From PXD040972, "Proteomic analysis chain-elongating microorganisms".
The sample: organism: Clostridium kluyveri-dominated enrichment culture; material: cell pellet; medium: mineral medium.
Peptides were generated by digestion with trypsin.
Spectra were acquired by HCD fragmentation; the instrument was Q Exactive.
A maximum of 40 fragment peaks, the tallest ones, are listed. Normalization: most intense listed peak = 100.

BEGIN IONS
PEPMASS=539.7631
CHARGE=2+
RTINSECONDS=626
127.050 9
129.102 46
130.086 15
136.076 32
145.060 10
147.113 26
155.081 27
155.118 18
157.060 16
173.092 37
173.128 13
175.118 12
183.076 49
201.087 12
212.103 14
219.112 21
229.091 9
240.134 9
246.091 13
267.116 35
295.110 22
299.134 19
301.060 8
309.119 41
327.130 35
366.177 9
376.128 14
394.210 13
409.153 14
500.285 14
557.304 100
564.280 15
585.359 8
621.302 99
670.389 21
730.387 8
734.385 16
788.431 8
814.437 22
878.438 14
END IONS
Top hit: EAGSIGGNM[+15.9949]VK
Estimated probability: 99%
Theoretical neutral mass: 1077.5125 Da; Error: -0.8 ppm; Intensity explained: 59%; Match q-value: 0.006; Observed mass: 1077.512 Da; Stretches of unproven order: E1-A2, G3-S4, G7-V10
What each peak is: y1 at 147.113 | y5 at 564.280 | y6 at 621.302 | y7 at 734.385 | y9 at 878.438 | b2 at 201.087 | y1-H2O at 129.102 | y1-NH3 at 130.086 | y5-CH4SO at 500.285 | y6-CH4SO at 557.304 | y7-CH4SO at 670.389 | y9-CH4SO at 814.437 | b2-H2O at 183.076 | b4-H2O at 327.130 | a2 at 173.092 | GGN internal at 229.091 | GGNM[+15.9949] internal at 376.128